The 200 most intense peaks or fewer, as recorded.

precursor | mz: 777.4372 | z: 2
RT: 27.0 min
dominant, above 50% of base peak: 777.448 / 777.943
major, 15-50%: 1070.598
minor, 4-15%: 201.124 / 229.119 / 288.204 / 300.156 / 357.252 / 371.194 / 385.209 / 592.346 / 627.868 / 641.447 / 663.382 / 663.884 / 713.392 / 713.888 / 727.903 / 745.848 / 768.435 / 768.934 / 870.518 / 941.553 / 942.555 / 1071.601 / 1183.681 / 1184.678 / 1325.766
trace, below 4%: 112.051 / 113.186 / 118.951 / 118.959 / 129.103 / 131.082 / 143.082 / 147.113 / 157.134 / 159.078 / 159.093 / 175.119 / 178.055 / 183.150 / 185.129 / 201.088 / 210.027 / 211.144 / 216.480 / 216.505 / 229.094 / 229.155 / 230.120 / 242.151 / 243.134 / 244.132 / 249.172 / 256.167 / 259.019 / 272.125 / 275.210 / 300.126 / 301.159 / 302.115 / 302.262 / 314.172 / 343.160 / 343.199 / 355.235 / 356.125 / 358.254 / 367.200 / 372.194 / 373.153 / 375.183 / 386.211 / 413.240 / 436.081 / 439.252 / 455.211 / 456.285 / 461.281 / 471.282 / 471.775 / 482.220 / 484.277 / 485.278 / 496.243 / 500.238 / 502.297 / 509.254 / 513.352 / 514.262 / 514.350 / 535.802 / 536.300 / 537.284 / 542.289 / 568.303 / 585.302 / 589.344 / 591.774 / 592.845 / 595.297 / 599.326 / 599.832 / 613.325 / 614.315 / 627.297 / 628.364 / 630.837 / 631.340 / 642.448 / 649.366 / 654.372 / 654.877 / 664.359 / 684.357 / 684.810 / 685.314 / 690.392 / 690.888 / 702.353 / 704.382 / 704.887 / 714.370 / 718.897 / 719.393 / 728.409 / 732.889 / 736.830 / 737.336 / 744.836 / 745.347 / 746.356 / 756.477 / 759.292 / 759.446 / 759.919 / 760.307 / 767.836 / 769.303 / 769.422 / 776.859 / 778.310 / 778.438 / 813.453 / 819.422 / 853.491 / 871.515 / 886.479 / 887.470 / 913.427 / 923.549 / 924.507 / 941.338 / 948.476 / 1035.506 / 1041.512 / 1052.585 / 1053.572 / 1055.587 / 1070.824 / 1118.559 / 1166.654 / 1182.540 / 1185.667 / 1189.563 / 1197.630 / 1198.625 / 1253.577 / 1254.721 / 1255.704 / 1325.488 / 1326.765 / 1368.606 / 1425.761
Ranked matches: {"VEAALEANDKRPIK": "99%"}
Modifications: none | Elemental formula: C67H116N20O22 | Precursor mass error: +1.6 ppm | Explained intensity: 48% | Measured neutral mass: 1552.860 Da | Stretches of unproven order: P12-I13
Peak assignments:
y_1-18 129.10
AA internal 143.08
y_1 147.11
AL-28 internal 157.13
PI-28 internal 183.15
AL internal 185.13
EA internal 201.09
a_2 201.12
PI internal 211.14
b_2 229.12
b_2 isotope 230.12
LE internal 243.13
DK internal 244.13
AAL internal 256.17
EAA internal 272.13
b_3 300.16
b_3 isotope 301.16
ALE internal 314.17
a_4 343.20
y_3 357.25
y_3 isotope 358.25
b_4 371.19
b_4 isotope 372.19
EAAL internal 385.21
EAAL internal isotope 386.21
a_5 456.29
y_8^2 471.28
b_5 484.28
b_5 isotope 485.28
y_4 513.35
y_9^2 535.80
y_9^2 isotope 536.30
y_10^2 592.35
y_10^2 isotope 592.85
b_6 613.33
y_11^2 627.87
y_11^2 isotope 628.36
y_5 641.45
y_5 isotope 642.45
y_12-18^2 654.37
y_12-17^2 654.88
y_12^2 663.38
y_12^2 isotope 663.88
b_7 684.36
b_13^2 704.38
b_13^2 isotope 704.89
y_13-18^2 718.90
y_13-17^2 719.39
y_13^2 727.90
y_13^2 isotope 728.41
y_6 756.48
parent-18^2 768.44
parent-17^2 768.93
y_7-17 853.49
y_7 870.52
y_7 isotope 871.52
b_9 913.43
y_8-18 923.55
y_8 941.55
y_8 isotope 942.56
b_10 1041.51
y_9-18 1052.59
y_9-17 1053.57
y_9 1070.60
y_9 isotope 1071.60
y_10-17 1166.65
y_10 1183.68
y_10 isotope 1184.68
b_11 1197.63
b_11 isotope 1198.63
y_11 1254.72
y_12 1325.77
y_12 isotope 1326.77

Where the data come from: For digestion, trypsin was used. These are HCD spectra acquired on Q Exactive HF-X.